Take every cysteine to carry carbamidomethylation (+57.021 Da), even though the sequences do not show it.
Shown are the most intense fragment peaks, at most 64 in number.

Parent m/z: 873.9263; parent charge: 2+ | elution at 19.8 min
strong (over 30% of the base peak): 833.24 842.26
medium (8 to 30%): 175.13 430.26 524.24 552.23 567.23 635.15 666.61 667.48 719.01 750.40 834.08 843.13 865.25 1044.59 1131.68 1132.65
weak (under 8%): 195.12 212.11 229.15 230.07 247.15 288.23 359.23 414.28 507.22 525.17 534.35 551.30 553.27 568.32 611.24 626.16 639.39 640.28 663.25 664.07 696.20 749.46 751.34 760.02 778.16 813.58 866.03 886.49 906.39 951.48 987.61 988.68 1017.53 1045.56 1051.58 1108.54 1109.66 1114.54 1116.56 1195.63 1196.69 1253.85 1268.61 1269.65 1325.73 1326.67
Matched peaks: 175.13 (y1), 288.23 (y2), 359.23 (y3), 430.26 (y4), 567.23 (y5), 813.58 (y7), 1051.58 (y9), 1108.54 (y10), 1195.63 (y11), 230.07 (b3), 552.23 (b6), 639.39 (b7), 696.20 (b8), 750.40 (y14-H2O(2+)), 212.11 (b3-H2O), 534.35 (b6-H2O), 524.24 (a6), 611.24 (a7), 906.39 (a10), 666.61 (y6 or y12(2+)), 865.25 (p-H2O(2+)), 553.27 (b6 13C), 568.32 (y5 13C), 640.28 (b7 13C), 1109.66 (y10 13C), 1196.69 (y11 13C)
Top candidate: GATQGHSGTHM[Oxidation]VHAALR
Confidence in the match: 99%
Modifications: oxidation on M11
Molecular formula: C71H115N27O23S
Explained intensity: 33%
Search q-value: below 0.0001
Source protein: Alanine--tRNA ligase (alaS, A0QWQ4)
Residues: 575-591
Protein's organism: Mycolicibacterium smegmatis
Observed mass: 1745.838 Da
Order not fixed by the main ion series: G1-T3, Q4-H6, T9-H10, M11-V12

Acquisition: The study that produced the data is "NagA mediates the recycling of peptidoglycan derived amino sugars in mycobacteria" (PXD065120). Sample origin: Mycolicibacterium smegmatis. The sample: material: whole cells; medium: Middlebrook 7H9; time: mid-exponential phase (OD600 0.8); genotype: nagA deletion mutant. Proteolytic enzyme: trypsin. Recorded on Orbitrap Fusion. The fragment scans are low resolution (about ±0.5 m/z).